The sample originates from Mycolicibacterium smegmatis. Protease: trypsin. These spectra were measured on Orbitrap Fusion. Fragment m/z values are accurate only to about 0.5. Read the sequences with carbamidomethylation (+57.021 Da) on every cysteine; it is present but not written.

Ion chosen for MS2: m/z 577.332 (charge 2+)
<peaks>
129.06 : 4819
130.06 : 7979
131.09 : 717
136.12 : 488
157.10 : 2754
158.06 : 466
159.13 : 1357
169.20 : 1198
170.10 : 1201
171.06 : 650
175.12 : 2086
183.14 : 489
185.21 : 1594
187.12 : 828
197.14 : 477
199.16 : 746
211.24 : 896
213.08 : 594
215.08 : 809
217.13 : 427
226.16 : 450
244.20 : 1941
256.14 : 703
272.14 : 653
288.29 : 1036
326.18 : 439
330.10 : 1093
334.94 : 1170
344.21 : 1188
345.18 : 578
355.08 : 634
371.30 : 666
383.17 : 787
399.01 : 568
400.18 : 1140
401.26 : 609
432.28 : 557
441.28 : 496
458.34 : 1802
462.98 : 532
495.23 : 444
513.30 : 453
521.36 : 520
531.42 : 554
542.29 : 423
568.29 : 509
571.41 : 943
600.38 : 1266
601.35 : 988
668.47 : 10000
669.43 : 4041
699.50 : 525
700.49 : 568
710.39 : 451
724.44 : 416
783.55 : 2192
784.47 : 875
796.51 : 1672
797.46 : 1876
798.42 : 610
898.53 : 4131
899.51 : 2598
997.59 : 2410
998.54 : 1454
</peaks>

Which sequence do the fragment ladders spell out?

The precursor m/z of 577.332 at charge 2+ translates to a neutral mass of 1152.649 Da.

y series, reading in from the C-terminus, initial value water plus a proton (19.018):
y1 175.12: +156.10 = R
y2 288.29: +113.17 = L/I
y4 458.34: +170.05 = maybe A + V, or G + L/I; order not shown
y5 571.41: +113.07 = L/I
y6 668.47: +97.06 = P
y7 783.55: +115.08 = D
y8 898.53: +114.98 = D
y9 997.59: +99.06 = V
From the final y ion to the full peptide (MH+): 156.07 = maybe R, or G + V; order not shown

b series, N-terminal end first, starting from the mass of a proton (1.007):
b? 157.10: +156.09 = maybe R, or G + V; order not shown
b? 256.14: +99.04 = V
b? 371.30: +115.16 = D

From these steps alone: {156.09}VDDPL{170.05}LR. Read L as L or I.

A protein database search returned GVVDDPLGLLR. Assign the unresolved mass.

Gap 156.09 -> GV (156.090)
Gap 170.05 -> GL (170.106)
Total: 1152.650 Da calculated, 1152.649 Da from the precursor.

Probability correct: 99%
Peak assignments: 175.12 y1, 288.29 y2, 458.34 y4, 571.41 y5, 668.47 y6, 334.94 y6(2+), 783.55 y7, 898.53 y8, 997.59 y9, 157.10 b2, 256.14 b3, 371.30 b4, 129.06 a2, 669.43 y6 M+1, 784.47 y7 M+1, 899.51 y8 M+1, 998.54 y9 M+1